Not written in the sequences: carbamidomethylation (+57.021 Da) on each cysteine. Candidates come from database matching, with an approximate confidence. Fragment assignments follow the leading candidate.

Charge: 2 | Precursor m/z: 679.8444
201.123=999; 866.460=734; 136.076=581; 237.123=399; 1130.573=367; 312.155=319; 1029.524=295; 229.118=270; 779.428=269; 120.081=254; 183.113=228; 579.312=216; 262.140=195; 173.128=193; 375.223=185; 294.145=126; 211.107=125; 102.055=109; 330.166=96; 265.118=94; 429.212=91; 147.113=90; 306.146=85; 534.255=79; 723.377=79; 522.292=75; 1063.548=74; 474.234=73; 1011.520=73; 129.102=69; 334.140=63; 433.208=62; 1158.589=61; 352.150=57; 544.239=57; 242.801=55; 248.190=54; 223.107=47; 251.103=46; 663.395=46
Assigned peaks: 201.123 = a2, 866.460 = y8, 136.076 = imm Y, 237.123 = internal TY-CO, 1130.573 = y10, 312.155 = b3-H2O, 1029.524 = y9, 229.118 = b2, 779.428 = y7, 120.081 = imm F, 579.312 = y5, 262.140 = y2, 375.223 = y3, 211.107 = b2-H2O, 102.055 = a1, 330.166 = b3, 265.118 = internal TY, 147.113 = y1, 306.146 = internal TGF, 522.292 = y4, 1011.520 = y9-H2O, 129.102 = y1-H2O, 334.140 = internal TYS-H2O, 433.208 = internal GFLD, 352.150 = internal TYS, 223.107 = internal YS-CO, 251.103 = internal YS
Potential peptides: {"EVTYSVTGFLDK": 0.99}
Molecular formula: C62H95N13O21; Monoisotopic mass: 1357.6765 Da; Bonds covered: 9 of 11; From protein: Unconventional myosin-Ic (MYO1C, O00159); Residues: 550-561; Taxon: Homo sapiens

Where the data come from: Source species: Homo sapiens. Sample conditions: strain: HCA2-hTert; material: primary fibroblasts; genotype: wild type; treatment: heavy SILAC labeling (13C6 Arg, 13C6 Lys); time: 4 days of labeling; medium: SILAC MEM with 15% dialyzed FBS; setting: confluent quiescent culture; fraction: 4. The spectra were recorded with HCD fragmentation.